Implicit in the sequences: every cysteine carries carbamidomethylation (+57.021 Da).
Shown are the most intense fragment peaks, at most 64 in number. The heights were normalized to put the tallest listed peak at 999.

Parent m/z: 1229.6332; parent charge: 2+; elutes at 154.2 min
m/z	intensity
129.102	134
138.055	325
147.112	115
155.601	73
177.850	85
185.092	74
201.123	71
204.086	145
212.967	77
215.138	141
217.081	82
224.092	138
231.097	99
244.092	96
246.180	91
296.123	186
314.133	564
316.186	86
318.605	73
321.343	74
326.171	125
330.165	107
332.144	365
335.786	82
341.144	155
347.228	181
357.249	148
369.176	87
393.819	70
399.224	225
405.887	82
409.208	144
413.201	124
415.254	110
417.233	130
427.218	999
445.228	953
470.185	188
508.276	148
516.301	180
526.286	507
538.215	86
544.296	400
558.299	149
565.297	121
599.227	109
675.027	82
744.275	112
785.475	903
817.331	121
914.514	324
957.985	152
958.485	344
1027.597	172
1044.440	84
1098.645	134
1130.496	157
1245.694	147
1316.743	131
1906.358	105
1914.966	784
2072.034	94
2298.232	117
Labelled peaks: 147.11 y1 | 246.18 y2 | 347.23 y3 | 785.48 y7 | 914.51 y8 | 1027.60 y9 | 1098.65 y10 | 1245.69 y11 | 1316.74 y12 | 1914.97 y17 | 957.99 y17++ | 231.10 b2 | 332.14 b3 | 445.23 b4 | 544.30 b5 | 129.10 y1-H2O | 314.13 b3-H2O | 427.22 b4-H2O | 526.29 b5-H2O | 417.23 a4 | 516.30 a5 | 201.12 internal-TV | 215.14 internal-TL | 244.09 internal-NE | 316.19 internal-TTL | 326.17 internal-PID | 330.17 internal-DIT | 341.14 internal-PNE | 415.25 internal-TTLV | 470.19 internal-PNEE | 599.23 internal-PNEEE | 958.49 y17++ isotope
ID: Q[Deamidated]TTLVPNEEEAFALEPIDITVK (confidence 99%)
Mods: deamidation on Q1
Calculated monoisotopic mass: 2457.2527 Da
Explained intensity: 71%
Cleavages seen: 13 of 21
Source protein: Double-strand-break repair protein rad21 homolog (RAD21, O60216)
Observed mass: 2457.252 Da
Stretches of unproven order: Q1-T2, P6-E10, P16-I19

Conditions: In terms of species, the sample is from Homo sapiens. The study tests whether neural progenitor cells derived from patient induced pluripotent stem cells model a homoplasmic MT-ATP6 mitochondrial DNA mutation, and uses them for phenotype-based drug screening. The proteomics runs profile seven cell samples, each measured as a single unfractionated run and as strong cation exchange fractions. Conditions of this sample: method: strong cation exchange fractionation; extract: strong cation exchange peptide fraction; fraction: SCX fraction 3. Fragmentation technique: HCD.